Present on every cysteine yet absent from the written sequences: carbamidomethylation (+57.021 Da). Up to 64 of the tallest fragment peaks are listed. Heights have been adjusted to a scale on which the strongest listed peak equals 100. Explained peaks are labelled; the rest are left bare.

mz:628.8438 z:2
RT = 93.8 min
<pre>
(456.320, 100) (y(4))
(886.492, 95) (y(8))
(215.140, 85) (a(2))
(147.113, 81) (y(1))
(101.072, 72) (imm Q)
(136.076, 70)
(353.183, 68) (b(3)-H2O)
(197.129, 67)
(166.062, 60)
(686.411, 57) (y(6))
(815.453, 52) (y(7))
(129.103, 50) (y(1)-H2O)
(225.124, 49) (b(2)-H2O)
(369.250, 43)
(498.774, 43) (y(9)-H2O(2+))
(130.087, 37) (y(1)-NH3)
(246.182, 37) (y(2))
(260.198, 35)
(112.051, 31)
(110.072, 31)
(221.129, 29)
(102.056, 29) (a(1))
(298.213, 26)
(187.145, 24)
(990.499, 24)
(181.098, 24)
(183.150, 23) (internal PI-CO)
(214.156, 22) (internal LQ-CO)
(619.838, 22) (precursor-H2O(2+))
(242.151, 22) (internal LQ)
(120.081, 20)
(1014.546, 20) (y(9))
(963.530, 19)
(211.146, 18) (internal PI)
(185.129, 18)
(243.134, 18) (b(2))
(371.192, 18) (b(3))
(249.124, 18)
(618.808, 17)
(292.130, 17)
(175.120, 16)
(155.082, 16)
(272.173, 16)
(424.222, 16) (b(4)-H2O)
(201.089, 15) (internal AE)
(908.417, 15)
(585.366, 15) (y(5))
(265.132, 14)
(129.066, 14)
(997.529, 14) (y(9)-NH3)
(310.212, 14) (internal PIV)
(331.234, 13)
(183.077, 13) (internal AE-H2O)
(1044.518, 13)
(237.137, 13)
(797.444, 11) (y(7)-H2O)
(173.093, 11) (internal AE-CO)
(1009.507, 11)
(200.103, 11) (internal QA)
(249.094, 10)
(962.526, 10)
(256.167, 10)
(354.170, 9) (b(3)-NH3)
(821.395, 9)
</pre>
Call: Q[Deamidated]LQAETEPIVK
How sure: almost certain
Modifications: deamidation on Q1
Molecular formula: C55H93N13O20
Monoisotopic mass: 1255.6660 Da
Mass error: +5.6 ppm
Intensity explained: 60%
Backbone bonds with an ion: 8 of 10
Protein: Eukaryotic translation initiation factor 3 subunit E (EIF3E, P60228)
Protein positions: 83-93
Taxon: Homo sapiens
Neutral mass: 1255.673 Da

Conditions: This sample is of Homo sapiens origin. Recorded for this sample: material: cells; extract: HLA class I bound peptides (immunoprecipitation); fraction: SCX fraction 1. The fragments were produced by HCD.